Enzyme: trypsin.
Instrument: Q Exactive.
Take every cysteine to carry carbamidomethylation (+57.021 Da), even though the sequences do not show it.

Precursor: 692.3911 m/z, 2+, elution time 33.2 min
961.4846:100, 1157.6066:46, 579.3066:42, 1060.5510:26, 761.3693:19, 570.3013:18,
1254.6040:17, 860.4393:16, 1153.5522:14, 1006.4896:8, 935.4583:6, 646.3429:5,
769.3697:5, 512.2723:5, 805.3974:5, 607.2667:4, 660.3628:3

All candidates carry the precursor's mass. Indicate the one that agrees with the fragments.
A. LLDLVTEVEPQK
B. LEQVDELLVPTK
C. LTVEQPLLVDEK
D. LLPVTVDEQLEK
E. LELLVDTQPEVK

D (LLPVTVDEQLEK).

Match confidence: confident, 99%
Explained peaks:
646.3429 → y5
761.3693 → y6
860.4393 → y7
961.4846 → y8
1060.5510 → y9
1157.6066 → y10
579.3066 → y10(2+)
570.3013 → y10-H2O(2+)
512.2723 → internal PVTVD